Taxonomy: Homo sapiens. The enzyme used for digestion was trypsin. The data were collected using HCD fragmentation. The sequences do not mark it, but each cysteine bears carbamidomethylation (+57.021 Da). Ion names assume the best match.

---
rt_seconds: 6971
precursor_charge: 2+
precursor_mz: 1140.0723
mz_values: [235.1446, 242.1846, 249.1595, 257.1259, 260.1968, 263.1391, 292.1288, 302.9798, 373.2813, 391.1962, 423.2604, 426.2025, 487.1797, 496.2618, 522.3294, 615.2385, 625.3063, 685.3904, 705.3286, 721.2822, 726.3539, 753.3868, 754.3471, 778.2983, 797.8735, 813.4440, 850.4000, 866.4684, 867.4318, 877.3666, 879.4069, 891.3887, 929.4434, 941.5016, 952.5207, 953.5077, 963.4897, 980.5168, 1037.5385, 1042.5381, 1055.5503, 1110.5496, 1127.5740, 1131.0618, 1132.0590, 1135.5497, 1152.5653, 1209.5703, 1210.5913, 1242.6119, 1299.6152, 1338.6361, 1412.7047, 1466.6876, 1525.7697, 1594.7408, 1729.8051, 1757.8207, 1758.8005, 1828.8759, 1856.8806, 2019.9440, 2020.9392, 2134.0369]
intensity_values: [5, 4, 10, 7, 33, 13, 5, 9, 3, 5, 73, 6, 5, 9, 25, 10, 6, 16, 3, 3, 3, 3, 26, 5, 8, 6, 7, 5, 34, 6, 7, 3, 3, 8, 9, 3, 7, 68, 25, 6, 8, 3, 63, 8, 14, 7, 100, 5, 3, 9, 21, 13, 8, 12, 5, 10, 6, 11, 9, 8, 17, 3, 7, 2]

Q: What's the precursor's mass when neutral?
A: 2278.130 Da, i.e. (m/z − 1.00728) × 2.

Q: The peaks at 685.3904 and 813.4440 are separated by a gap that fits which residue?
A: They sit 128.0536 apart, and that matches glutamine (Q) (residue mass 128.0586).

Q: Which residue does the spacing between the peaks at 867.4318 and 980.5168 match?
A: The gap amounts to 113.0850; the matching residue is leucine or isoleucine (L/I) at residue mass 113.0841.

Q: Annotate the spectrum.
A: 260.1968 y2 +LK, 423.2604 y3 +Y, 522.3294 y4 +V, 685.3904 y5 +Y, 813.4440 y6 +Q, 941.5016 y7 +Q, 1127.5740 y9 +GE, 1242.6119 y10 +N[+0.9840], 1299.6152 y11 +G, 1412.7047 y12 +I, 496.2618 b4, 625.3063 b5 +E, 754.3471 b6 +E, 867.4318 b7 +I, 980.5168 b8 +I, 1037.5385 b9 +G, 1152.5653 b10 +N[+0.9840], 1338.6361 b12 +GE, 1466.6876 b13 +Q, 1594.7408 b14 +Q, 797.8735 b14(2+), 1757.8207 b15 +Y, 879.4069 b15(2+), 1856.8806 b16 +V, 2019.9440 b17 +Y, 242.1846 y2-H2O, 1110.5496 y9-NH3, 850.4000 b7-NH3, 963.4897 b8-NH3, 1135.5497 b10-NH3, 726.3539 a6, 952.5207 a8, 1729.8051 a15, 1828.8759 a16, 1131.0618 precursor-H2O(2+), 235.1446 internal YV-CO, 257.1259 internal QQ, 263.1391 internal YV, 292.1288 internal QY, 391.1962 internal QYV, 426.2025 internal YVY, 753.3868 internal PQREEI

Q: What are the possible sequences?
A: NPQREEIIGN[+0.9840]GEQQYVYLK
Estimated confidence: very strong, 99%
Lower-ranked matches: none in contention

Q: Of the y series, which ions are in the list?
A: y2, y3, y4, y5, y6, y7, y9, y10, y11 and y12.